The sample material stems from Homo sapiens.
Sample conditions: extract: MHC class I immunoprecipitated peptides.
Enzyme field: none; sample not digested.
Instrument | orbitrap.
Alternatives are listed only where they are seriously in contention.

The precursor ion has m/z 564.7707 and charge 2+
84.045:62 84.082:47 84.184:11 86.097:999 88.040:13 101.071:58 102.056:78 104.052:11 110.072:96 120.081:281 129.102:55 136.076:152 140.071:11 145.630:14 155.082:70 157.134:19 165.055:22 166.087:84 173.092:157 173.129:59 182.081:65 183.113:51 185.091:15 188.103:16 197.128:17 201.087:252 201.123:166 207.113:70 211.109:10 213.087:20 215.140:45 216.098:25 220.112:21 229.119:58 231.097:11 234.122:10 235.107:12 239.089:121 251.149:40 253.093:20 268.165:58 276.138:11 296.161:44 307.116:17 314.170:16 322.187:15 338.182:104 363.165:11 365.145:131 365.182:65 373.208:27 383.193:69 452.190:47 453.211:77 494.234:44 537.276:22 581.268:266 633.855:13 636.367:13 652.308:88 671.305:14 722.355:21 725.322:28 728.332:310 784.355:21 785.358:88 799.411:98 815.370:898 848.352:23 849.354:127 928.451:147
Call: EAISFQDRY, secure
Elemental formula: C50H73N13O17
Monoisotopic mass: 1127.5247 Da
Precursor error: +1.9 ppm
Share of listed intensity explained: 71%
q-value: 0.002
Protein: Coiled-coil domain-containing protein 91 (CCDC91, Q7Z6B0)
Residues: 180-188
Precursor neutral mass: 1127.527 Da
Residues whose order the peaks leave open: E1-A2
Fragment ions: 182.081 is y1; 338.182 is y2; 453.211 is y3; 581.268 is y4; 728.332 is y5; 815.370 is y6; 928.451 is y7; 201.087 is b2; 314.170 is b3; 296.161 is b3-H2O; 383.193 is b4-H2O; 102.056 is a1; 173.092 is a2; 173.129 is int(IS-CO); 183.113 is int(IS-H2O); 201.123 is int(IS); 207.113 is int(SF-CO); 235.107 is int(SF); 363.165 is int(SFQ); 84.045 is imm. E-H2O; 86.097 is imm. L/I; 88.040 is imm. D; 101.071 is imm. Q; 120.081 is imm. F; 136.076 is imm. Y